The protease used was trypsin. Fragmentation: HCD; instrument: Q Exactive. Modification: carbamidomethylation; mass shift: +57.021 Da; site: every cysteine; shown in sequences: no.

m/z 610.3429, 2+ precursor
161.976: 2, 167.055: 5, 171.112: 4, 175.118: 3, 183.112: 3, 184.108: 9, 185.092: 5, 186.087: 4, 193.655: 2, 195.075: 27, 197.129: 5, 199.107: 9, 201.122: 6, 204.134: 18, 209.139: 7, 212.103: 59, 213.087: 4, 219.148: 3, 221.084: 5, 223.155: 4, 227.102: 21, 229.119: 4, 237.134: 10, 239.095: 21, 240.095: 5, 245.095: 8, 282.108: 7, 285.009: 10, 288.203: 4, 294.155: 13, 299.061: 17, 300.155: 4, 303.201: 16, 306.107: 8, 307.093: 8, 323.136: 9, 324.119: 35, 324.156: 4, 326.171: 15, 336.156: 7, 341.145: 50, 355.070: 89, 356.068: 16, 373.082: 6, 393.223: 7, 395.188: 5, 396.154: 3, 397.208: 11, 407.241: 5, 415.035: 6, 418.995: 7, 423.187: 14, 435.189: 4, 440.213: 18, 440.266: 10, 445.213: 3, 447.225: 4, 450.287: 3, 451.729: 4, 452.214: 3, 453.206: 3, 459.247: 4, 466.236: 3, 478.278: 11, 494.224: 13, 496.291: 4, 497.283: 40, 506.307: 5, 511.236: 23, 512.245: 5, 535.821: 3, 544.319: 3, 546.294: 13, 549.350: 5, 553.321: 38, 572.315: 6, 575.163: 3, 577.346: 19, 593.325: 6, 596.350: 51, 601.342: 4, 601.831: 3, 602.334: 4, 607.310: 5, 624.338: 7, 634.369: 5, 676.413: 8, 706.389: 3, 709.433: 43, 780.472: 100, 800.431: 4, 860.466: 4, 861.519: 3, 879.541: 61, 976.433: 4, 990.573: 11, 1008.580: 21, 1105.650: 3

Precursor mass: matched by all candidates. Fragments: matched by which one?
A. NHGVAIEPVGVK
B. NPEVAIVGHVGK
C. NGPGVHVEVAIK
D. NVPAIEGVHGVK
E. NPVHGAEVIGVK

Option B, NPEVAIVGHVGK.

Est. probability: 0.99
Fragment assignments:
204.134: y2+
303.201: y3+
440.266: y4+
497.283: y5+
596.350: y6+
709.433: y7+
780.472: y8+
879.541: y9+
1008.580: y10+
553.321: y11++
212.103: b2+
341.145: b3+
440.213: b4+
624.338: b6+
459.247: b9++
990.573: y10-H2O+
544.319: y11-H2O++
195.075: b2-NH3+
323.136: b3-H2O+
324.119: b3-NH3+
423.187: b4-NH3+
494.224: b5-NH3+
607.310: b6-NH3+
184.108: a2+
601.342: p-H2O++
601.831: p-NH3++
171.112: VA internal
199.107: PE-CO internal
201.122: EV-CO internal
209.139: HV-CO internal
227.102: PE internal
229.119: EV internal
237.134: HV internal
294.155: VGH internal
300.155: EVA internal
326.171: PEV internal
393.223: VGHV internal
397.208: PEVA internal
407.241: IVGH internal
602.334: p-NH3++ 13C